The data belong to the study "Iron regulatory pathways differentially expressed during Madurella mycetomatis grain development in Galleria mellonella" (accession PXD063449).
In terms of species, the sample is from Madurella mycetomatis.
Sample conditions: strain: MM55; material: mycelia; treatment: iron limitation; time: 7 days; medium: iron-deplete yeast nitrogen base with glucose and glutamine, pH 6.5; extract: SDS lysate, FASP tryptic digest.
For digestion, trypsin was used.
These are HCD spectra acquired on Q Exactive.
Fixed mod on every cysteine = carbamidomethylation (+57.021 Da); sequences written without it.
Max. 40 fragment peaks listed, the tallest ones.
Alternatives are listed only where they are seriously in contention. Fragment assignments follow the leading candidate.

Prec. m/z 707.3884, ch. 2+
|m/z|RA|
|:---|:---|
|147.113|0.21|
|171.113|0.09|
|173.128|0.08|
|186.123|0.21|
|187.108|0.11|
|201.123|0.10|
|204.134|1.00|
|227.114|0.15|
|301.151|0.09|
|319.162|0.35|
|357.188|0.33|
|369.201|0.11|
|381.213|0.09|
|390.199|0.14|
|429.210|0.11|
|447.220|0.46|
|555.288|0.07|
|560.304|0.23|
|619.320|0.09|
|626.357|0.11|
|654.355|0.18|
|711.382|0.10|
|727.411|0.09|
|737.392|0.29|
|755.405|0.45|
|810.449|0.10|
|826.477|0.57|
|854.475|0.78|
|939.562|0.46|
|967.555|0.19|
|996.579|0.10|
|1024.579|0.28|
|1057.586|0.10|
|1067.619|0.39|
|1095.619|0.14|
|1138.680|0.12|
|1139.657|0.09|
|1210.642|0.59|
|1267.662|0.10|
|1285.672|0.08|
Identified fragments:
147.11	y1
204.13	y2
319.16	y3
390.20	y4
447.22	y5
560.30	y6
1057.59	y11
357.19	b3
555.29	b5
654.36	b6
755.41	b7
854.48	b8
967.56	b9
1024.58	b10
1095.62	b11
1210.64	b12
1267.66	b13
186.12	y2-18
187.11	y2-17
301.15	y3-18
429.21	y5-18
737.39	b7-18
369.20	b7-18^2
727.41	a7
826.48	a8
939.56	a9
996.58	a10
1067.62	a11
171.11	int(IG)
173.13	int(TV-28)
201.12	int(TV)
Match: (+42.01)-ASRPTVTVIGADGK (99%)
Error: -0.1 ppm; Share of listed intensity explained: 90%; Bond coverage: 10 of 13; Source protein: Large ribosomal subunit protein uL4 C-terminal domain-containing protein (MMYC01_208991, A0A175VVY8); Organism: Madurella mycetomatis; Observed mass: 1412.762 Da